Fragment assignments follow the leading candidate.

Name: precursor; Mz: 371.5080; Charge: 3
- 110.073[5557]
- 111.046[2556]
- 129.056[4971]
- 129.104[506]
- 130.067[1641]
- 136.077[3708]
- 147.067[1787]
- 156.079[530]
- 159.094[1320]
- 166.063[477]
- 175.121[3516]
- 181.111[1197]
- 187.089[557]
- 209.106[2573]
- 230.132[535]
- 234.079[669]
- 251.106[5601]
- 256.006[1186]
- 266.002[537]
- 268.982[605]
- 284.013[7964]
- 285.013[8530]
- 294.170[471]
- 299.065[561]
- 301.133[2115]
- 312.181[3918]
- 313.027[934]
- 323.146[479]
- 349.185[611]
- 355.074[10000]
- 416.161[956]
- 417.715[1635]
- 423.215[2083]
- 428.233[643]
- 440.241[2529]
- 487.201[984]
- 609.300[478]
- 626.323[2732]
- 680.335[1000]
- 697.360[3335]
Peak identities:
y(1) +R 175.121
y(2) +H 312.181
y(3) +Q 440.241
y(4) +W 626.323
y(5) +A 697.360
y(5)(2+) 349.185
y(6)(2+) +H 417.715
b(3) +N(+0.98)YH 416.161
b(4) +A 487.201
y(2)-18 294.170
y(3)-17 423.215
y(4)-17 609.300
y(5)-17 680.335
a(2) 251.106
int(HA-28) 181.111
int(HA) 209.106
int(YH) 301.133
Imm-H 110.073
Imm-Y 136.077
Imm-W 159.094
Match: N(+0.98)YHAWQHR, 0.99
Modified residues: deamidation on N1; Molecular formula: C50H65N17O13; Matched intensity: 50%; Protein match: Protein farnesyltransferase/geranylgeranyltransferase type-1 subunit alpha (FNTA, P49354); Residues: 199-206; Order not fixed by the main ion series: N1-Y2

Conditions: The sample derives from Homo sapiens. The protein sample was treated with trypsin for digestion. Method used for fragmentation: HCD.